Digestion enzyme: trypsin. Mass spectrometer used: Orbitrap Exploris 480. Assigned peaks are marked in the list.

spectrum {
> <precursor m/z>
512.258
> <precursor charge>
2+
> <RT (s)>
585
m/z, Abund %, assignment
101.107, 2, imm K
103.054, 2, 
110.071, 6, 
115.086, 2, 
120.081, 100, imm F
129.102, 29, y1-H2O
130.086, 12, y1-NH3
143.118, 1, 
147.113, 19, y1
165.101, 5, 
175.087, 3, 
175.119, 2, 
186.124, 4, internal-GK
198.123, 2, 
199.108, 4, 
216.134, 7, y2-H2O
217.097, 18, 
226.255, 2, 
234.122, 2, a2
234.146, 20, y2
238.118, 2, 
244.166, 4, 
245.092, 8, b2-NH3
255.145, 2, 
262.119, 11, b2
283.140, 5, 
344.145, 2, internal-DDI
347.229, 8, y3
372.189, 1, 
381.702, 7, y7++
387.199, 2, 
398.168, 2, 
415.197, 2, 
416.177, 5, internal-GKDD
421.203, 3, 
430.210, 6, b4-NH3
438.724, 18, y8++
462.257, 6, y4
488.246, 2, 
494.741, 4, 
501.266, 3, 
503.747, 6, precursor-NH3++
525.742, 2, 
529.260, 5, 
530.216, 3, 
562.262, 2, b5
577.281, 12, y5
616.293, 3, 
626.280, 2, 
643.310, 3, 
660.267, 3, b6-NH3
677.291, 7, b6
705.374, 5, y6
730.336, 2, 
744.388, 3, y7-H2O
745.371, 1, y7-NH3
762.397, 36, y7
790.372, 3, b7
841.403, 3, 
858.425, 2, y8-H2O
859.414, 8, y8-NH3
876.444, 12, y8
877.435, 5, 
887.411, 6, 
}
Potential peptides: {"FNGKDDISK": "very strong"}
Modified residues: none
Chemical formula: C44H70N12O16
Bonds covered: 8 of 8
Specificity: one end was not made by the enzyme
Order not fixed by the main ion series: none